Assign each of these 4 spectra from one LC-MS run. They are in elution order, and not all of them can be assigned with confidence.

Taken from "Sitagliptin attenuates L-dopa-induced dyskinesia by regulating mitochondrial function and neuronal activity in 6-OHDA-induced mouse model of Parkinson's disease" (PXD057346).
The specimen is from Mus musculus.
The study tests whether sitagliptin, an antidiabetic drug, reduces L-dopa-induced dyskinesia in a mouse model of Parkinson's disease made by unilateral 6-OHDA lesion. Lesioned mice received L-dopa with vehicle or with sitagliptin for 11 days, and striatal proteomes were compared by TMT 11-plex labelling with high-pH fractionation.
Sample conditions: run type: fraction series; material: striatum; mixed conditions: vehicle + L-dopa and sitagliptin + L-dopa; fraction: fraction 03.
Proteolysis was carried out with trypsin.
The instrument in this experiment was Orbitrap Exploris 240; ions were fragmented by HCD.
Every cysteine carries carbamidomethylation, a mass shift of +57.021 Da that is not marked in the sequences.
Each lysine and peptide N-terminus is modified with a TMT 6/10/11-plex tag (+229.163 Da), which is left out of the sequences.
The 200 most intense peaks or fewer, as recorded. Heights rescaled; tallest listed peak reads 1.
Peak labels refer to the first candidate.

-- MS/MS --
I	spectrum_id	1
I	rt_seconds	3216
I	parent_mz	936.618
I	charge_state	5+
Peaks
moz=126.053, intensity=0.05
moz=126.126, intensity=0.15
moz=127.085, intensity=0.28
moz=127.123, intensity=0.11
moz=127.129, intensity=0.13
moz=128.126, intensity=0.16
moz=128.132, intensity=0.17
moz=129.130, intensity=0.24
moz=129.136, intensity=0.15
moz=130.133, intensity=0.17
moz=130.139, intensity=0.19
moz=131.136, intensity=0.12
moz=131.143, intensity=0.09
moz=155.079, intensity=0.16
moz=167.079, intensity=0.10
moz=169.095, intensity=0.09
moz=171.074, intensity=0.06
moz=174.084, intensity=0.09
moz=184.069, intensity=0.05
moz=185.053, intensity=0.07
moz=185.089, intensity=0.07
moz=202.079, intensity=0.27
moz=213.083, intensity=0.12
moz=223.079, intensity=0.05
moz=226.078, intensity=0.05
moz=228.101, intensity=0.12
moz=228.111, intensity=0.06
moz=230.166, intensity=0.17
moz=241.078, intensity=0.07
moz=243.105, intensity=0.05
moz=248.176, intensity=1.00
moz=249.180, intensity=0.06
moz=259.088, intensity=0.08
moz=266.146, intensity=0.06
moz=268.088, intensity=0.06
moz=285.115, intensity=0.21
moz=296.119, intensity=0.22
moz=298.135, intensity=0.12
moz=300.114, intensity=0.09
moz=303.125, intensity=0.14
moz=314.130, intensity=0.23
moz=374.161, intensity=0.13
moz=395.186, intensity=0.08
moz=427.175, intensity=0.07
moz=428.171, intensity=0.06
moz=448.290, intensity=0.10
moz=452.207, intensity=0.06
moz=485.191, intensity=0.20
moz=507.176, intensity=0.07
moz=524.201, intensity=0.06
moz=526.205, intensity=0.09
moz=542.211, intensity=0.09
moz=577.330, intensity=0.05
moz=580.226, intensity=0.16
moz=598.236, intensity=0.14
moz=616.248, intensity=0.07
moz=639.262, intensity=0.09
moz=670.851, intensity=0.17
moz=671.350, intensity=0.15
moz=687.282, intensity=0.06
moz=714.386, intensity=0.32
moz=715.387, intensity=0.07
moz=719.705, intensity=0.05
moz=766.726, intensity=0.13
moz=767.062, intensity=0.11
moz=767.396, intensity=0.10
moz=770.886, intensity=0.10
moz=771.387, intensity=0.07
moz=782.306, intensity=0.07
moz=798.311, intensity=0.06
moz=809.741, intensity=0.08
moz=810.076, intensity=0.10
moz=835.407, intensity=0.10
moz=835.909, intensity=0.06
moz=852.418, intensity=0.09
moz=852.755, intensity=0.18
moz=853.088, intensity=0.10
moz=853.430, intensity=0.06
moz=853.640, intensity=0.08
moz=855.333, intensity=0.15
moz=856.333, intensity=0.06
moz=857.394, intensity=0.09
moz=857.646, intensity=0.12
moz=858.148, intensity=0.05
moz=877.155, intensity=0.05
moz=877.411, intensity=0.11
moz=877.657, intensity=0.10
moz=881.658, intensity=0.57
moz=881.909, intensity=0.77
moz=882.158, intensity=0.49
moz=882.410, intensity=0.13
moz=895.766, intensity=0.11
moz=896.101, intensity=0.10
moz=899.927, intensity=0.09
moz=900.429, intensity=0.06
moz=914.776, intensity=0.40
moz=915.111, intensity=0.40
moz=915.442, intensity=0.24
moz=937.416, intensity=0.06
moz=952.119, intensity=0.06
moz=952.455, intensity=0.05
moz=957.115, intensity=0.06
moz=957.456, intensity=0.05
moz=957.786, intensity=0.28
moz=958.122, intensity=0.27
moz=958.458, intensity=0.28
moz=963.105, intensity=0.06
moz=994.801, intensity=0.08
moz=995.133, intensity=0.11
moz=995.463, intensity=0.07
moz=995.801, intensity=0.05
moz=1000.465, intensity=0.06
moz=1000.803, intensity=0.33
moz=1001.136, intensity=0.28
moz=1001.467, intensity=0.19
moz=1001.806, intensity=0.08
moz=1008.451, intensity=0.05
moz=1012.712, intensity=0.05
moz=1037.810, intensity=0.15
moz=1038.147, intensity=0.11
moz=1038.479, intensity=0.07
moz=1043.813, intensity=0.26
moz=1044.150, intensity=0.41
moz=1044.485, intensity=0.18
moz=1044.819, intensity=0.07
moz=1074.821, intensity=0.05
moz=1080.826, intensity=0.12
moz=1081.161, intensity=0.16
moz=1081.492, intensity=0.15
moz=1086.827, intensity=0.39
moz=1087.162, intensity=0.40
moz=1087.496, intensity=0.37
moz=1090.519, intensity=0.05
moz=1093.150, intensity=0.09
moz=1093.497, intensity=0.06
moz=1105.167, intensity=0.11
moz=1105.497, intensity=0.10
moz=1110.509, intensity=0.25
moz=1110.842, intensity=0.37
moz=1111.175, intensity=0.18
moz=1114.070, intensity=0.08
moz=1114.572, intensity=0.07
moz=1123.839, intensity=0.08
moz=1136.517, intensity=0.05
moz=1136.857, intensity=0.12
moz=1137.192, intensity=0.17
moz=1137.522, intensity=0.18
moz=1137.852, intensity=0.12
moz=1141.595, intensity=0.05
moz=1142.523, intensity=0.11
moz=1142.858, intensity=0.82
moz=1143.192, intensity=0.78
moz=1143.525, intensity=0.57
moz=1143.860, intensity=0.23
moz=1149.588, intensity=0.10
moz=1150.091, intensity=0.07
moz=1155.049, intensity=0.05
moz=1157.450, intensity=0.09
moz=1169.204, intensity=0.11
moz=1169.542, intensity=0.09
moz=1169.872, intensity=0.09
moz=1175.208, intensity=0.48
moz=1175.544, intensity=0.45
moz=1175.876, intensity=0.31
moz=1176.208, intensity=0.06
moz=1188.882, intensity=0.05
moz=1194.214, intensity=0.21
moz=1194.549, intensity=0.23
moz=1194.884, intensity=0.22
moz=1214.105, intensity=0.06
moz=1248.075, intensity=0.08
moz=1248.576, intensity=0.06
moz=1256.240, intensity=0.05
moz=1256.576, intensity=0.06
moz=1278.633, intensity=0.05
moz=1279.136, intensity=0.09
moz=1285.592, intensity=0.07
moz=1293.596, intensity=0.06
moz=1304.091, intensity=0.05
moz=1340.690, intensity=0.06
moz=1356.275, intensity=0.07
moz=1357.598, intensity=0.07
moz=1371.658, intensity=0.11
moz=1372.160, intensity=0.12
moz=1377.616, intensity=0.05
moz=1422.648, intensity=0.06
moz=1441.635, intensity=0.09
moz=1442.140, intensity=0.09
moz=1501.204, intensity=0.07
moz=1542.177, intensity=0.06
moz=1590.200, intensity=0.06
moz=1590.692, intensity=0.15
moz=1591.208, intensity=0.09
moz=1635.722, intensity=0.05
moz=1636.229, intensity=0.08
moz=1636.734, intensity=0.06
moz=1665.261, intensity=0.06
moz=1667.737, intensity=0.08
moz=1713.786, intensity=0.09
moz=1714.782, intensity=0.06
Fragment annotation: no ion series assigned
Proposed sequence: unknown

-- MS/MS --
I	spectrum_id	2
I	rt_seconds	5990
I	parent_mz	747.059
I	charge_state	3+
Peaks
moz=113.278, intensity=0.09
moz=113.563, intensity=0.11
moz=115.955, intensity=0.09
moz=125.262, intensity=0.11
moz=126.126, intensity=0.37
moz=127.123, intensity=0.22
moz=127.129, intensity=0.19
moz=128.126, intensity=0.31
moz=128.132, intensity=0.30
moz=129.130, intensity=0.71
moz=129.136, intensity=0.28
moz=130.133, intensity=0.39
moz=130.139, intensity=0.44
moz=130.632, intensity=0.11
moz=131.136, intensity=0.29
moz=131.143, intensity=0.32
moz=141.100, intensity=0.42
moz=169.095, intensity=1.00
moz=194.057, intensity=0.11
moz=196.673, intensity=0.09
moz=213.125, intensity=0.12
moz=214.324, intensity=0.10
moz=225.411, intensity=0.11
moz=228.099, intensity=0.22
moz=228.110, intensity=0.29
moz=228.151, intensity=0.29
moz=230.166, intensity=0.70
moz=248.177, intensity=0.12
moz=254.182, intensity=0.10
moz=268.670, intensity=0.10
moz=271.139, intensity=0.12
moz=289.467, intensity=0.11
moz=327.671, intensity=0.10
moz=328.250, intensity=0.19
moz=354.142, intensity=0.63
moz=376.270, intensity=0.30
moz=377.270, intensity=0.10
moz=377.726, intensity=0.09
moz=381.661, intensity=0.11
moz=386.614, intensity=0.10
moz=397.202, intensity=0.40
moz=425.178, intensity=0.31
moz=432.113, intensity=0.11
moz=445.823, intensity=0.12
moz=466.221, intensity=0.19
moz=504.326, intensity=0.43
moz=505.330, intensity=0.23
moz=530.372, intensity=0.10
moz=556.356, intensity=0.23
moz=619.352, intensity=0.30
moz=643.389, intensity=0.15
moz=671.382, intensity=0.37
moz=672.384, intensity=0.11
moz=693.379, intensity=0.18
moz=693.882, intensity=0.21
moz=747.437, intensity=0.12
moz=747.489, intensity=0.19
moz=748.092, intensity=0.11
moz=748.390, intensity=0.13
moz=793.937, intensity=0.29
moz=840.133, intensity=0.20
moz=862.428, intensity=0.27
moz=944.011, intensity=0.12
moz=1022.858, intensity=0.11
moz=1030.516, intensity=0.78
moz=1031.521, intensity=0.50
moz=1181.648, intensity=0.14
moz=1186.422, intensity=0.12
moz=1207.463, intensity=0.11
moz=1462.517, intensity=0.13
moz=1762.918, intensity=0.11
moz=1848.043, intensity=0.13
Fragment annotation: no ion series assigned
Proposed sequence: unknown

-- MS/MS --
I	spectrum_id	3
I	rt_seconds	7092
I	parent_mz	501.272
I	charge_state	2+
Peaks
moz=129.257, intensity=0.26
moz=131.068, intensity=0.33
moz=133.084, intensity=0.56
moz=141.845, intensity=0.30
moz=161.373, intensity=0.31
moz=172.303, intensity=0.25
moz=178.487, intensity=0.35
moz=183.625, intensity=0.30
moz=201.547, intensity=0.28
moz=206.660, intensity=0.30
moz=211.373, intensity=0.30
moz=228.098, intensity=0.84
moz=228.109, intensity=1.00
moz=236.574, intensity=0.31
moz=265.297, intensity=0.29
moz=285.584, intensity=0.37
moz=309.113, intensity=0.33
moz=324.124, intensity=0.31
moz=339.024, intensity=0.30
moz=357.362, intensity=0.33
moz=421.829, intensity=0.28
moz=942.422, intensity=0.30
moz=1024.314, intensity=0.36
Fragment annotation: no ion series assigned
Proposed sequence: no peptide assigned

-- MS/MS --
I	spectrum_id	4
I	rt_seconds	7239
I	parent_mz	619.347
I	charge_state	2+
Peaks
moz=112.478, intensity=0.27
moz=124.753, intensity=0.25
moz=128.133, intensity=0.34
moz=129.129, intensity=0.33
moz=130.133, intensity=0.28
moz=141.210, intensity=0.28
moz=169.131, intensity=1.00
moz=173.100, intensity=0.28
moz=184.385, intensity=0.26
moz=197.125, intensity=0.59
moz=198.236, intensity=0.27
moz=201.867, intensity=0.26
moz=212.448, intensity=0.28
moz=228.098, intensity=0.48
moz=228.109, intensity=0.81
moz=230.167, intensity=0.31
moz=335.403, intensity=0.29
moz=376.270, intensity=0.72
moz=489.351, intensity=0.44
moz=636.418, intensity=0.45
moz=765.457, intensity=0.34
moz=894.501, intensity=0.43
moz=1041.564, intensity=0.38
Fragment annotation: no ion series assigned
Proposed sequence: no confident match